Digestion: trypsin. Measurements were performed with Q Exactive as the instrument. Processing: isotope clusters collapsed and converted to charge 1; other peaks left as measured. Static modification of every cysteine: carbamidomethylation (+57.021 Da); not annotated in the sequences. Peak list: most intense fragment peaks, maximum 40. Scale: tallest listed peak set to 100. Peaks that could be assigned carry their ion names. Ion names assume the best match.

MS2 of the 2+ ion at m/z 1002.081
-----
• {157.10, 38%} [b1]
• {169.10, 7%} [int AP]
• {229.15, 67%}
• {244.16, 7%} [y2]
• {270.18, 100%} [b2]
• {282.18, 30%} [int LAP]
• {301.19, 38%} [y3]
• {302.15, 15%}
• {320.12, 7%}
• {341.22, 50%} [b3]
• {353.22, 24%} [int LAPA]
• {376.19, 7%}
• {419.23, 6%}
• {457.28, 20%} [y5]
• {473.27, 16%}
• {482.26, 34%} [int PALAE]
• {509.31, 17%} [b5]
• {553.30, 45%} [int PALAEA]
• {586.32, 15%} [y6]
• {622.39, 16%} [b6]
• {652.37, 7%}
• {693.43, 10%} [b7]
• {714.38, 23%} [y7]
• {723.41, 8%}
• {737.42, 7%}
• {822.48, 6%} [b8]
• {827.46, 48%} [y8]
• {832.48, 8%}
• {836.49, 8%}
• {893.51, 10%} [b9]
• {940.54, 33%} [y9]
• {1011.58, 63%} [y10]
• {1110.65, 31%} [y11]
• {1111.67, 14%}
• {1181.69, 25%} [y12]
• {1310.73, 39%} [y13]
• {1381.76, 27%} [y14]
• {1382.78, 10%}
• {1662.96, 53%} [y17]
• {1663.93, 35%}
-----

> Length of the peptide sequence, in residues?
Residue count: 20.

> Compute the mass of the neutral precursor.
That works out to 2002.147 Da: (m/z − 1.00728) × 2.

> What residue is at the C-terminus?
K, lysine.

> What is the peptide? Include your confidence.
(carb)-ILAPALAEAVALLQEGVGPK
Match probability: 90%
Other possibilities: none found